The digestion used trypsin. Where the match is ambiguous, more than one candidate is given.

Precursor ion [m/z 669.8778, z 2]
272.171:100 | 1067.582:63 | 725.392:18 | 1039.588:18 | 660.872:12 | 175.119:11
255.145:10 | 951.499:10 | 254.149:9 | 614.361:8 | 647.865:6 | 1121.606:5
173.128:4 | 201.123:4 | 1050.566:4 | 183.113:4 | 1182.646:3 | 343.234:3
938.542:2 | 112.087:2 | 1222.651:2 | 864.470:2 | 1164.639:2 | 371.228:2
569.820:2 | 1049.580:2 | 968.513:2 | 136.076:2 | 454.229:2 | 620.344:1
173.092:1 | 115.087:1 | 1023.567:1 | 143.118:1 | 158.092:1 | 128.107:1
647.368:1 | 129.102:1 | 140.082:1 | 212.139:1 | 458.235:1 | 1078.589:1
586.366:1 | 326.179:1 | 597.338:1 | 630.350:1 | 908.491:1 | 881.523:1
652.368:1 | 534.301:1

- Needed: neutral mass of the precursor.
  1337.741 Da, where the mass equals 2 times (m/z − 1.00728).

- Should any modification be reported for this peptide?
  No, nothing to report.

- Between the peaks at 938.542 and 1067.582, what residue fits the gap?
  The residue matching the gap of 129.040 is glutamate (E), residue mass 129.043.

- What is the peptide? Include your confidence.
  VTAVSRPGLGEPR (very strong)

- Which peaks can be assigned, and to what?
  Imm-R-NH3 112.09, y1-NH3 158.09, internal TA 173.09, a2 173.13, y1 175.12, b2-H2O 183.11, b2 201.12, b3-H2O 254.15, y2-NH3 255.15, y2 272.17, a4 343.23, b4 371.23, internal PGLGE 454.23, y4 458.24, b11^2+ 534.30, y11^2+ 569.82, a6 586.37, b6-NH3 597.34, b6 614.36, y12^2+ 620.34, prec-H2O^2+ 660.87, y7 725.39, y8-NH3 864.47, b9 881.52, b10 938.54, y9-NH3 951.50, a11 1039.59, b11-H2O 1049.58, b11-NH3 1050.57, b11 1067.58, y11-NH3 1121.61, b12 1164.64, y12-NH3 1222.65

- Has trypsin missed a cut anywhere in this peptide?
  There are none.

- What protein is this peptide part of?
  H-2 class I histocompatibility antigen, K-B alpha chain (H2-K1, P01901), residues 30 to 42; the same sequence is also encoded elsewhere (other genes: 4).

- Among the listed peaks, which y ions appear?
  y1, y2, y4, y7, y11 and y12.